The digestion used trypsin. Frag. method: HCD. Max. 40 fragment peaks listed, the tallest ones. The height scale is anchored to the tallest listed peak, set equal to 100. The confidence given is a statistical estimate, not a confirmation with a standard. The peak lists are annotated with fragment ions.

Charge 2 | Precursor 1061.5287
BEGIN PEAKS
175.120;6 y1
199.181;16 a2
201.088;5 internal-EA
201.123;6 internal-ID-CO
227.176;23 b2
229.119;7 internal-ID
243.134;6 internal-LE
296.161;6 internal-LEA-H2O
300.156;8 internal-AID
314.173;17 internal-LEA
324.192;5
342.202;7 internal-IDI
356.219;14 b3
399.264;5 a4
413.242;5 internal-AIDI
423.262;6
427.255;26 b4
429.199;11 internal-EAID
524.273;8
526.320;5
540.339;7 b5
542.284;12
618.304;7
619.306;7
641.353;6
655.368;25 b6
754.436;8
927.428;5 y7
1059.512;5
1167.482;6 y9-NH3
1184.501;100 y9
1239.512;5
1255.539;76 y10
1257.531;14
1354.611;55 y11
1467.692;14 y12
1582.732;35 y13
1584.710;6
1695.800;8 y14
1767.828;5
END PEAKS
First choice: LLEAIDIVAPC[Carbamidomethyl]AC[Carbamidomethyl]YMLNR, confident
Modified residues: carbamidomethylation on C11 and carbamidomethylation on C13
Bond coverage: 10 of 17
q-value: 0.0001
Precursor neutral mass: 2121.043 Da
Residues whose order the peaks leave open: P10-C11, A12-N17